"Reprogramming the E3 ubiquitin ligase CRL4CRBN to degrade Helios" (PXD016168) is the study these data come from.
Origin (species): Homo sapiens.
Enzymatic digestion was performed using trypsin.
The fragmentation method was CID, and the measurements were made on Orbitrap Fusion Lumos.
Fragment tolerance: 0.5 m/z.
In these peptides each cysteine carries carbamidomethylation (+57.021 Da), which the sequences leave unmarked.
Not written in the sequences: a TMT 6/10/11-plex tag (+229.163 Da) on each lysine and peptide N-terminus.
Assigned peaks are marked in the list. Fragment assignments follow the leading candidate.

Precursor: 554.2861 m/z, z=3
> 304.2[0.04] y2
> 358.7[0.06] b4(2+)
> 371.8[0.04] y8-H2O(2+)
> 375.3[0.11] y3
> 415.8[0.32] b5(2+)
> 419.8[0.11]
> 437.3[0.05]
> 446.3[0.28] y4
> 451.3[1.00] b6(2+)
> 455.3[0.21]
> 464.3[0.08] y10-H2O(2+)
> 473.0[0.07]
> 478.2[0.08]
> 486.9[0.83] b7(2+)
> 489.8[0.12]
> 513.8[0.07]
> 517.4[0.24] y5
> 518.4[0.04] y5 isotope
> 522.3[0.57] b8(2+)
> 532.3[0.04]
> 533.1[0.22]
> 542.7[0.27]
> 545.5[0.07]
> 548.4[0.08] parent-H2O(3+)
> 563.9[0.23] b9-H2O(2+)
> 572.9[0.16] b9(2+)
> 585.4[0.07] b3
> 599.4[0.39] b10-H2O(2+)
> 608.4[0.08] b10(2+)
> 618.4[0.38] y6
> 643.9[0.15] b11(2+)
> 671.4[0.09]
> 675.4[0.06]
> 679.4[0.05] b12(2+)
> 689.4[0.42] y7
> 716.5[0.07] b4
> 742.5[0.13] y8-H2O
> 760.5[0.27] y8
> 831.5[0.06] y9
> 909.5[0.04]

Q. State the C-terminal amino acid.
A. Arginine, symbol R.

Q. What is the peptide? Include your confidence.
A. HFAMNAAATAAAER, 99%

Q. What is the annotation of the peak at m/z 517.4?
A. At m/z 517.4 the ion is y5, which denotes the last 5 residues (AAAER), charge 1+.

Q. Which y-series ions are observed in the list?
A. y2, y3, y4, y5, y6, y7, y8 and y9.

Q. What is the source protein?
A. Angiomotin-like protein 1 (AMOTL1, Q8IY63), residues 699 to 712.

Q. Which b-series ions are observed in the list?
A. b3, b4, b5, b6, b7, b8, b9, b10, b11 and b12.